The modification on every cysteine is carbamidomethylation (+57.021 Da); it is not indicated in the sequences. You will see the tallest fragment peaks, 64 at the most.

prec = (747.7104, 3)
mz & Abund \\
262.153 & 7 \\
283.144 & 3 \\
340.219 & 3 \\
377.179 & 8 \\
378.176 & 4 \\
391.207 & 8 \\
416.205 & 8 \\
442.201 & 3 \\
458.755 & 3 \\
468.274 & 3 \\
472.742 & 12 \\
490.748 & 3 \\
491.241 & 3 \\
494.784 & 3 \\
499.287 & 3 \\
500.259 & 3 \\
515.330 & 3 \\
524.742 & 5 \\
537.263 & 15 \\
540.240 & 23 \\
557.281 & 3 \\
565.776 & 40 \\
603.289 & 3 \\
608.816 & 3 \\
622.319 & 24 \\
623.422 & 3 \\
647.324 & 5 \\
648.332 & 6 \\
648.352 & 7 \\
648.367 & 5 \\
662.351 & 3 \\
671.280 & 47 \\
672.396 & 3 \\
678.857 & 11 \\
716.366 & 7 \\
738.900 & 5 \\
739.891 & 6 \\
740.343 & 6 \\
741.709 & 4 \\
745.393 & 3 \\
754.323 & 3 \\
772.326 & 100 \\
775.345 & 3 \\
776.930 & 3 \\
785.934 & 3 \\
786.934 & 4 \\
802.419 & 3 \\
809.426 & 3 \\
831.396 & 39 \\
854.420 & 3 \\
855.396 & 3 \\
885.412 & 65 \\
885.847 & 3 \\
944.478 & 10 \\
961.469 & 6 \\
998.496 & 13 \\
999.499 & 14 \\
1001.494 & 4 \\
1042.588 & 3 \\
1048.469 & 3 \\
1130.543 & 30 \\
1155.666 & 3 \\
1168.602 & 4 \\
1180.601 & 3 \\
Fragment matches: [(262.153, "y2"), (377.179, "y3"), (540.240, "y4"), (671.280, "y5"), (772.326, "y6"), (885.412, "y7"), (998.496, "y8"), (1168.602, "y10"), (391.207, "b3"), (603.289, "b5"), (716.366, "b6"), (831.396, "b7"), (416.205, "b7++"), (944.478, "b8"), (472.742, "b8++"), (537.263, "b9++"), (1130.543, "b10"), (565.776, "b10++"), (622.319, "b11++"), (678.857, "b12++"), (785.934, "b14++"), (754.323, "y6-H2O"), (490.748, "y8-H2O++"), (491.241, "y8-NH3++"), (776.930, "b14-H2O++"), (741.709, "precursor-H2O+++"), (999.499, "y8 13C")]
First choice: (+26)-IHNPDLDIEGLLLTMYDSR
Probability correct: 80%
Alternatives: -
Measured neutral mass: 2240.109 Da

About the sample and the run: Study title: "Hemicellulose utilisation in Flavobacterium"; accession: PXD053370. The sample material stems from Flavobacterium sp. F52. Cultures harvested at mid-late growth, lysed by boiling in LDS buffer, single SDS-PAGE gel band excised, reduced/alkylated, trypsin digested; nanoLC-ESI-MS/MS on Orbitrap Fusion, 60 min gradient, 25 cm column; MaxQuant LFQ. Conditions of this sample: strain: DSM2064 (UW101); material: whole cells; medium: minimal A medium with xyloglucan. Digest: trypsin. Instrument for these spectra: Orbitrap Fusion.